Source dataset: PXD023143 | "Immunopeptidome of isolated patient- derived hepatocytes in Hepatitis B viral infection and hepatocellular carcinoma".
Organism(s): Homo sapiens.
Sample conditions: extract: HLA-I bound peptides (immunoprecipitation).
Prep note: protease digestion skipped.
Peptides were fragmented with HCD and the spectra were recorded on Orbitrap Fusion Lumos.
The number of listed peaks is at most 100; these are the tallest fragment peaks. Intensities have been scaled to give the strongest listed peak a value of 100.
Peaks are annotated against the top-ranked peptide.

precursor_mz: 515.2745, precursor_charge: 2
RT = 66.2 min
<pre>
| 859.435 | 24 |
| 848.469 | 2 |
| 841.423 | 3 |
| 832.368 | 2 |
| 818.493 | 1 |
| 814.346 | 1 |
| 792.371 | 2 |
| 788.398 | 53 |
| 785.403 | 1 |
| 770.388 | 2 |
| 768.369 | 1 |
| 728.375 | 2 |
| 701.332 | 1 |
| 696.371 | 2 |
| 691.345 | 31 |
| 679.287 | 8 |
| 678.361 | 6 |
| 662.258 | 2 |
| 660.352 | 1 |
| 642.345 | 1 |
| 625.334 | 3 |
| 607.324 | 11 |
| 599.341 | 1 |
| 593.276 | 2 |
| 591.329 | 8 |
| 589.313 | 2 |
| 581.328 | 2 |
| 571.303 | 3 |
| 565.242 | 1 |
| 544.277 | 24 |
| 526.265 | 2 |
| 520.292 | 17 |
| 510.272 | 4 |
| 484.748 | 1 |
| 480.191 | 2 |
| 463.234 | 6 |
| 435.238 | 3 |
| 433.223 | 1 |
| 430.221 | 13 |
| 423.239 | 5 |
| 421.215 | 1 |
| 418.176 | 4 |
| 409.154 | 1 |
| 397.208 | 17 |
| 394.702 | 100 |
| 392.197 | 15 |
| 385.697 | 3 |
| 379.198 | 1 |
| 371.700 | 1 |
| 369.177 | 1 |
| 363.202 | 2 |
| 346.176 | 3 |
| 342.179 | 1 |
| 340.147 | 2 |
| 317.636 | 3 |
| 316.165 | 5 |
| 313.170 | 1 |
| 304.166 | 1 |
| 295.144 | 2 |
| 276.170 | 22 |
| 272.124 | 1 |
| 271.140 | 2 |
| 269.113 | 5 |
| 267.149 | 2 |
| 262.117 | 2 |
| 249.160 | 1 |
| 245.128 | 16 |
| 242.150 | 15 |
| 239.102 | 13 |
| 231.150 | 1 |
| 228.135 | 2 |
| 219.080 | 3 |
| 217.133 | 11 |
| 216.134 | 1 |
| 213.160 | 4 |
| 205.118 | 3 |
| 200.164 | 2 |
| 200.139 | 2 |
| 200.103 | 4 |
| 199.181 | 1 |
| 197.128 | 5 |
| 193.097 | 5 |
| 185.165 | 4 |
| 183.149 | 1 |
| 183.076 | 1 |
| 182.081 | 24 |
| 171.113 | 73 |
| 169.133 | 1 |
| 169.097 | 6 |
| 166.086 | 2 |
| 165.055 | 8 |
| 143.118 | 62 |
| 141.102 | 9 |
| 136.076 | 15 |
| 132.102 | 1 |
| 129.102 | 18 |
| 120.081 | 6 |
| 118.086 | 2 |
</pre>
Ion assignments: 182.081 = y1, 269.113 = y2, 397.208 = y3, 544.277 = y4, 691.345 = y5, 346.176 = y5++, 788.398 = y6, 394.702 = y6++, 859.435 = y7, 430.221 = y7++, 171.113 = b2, 242.150 = b3, 848.469 = b8, 379.198 = y3-H2O, 526.265 = y4-H2O, 770.388 = y6-H2O, 385.697 = y6-H2O++, 841.423 = y7-H2O, 421.215 = y7-H2O++, 143.118 = a2, 141.102 = int. AP-CO, 169.097 = int. AP, 216.134 = int. KS, 217.133 = int. PF-CO, 245.128 = int. PF, 267.149 = int. FF-CO, 276.170 = int. FK, 295.144 = int. FF, 316.165 = int. APF, 363.202 = int. FKS, 392.197 = int. PFF, 423.239 = int. FFK, 463.234 = int. APFF, 510.272 = int. FFKS, 520.292 = int. PFFK, 607.324 = int. PFFKS, 120.081 = imm(F), 136.076 = imm(Y)
Peptide call: AVAPFFKSY 99%
Chemical formula: C52H72N10O12 | Calculated monoisotopic mass: 1028.5331 Da | Precursor mass error: +1.3 ppm | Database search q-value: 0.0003 | Stretches of unproven order: A1-V2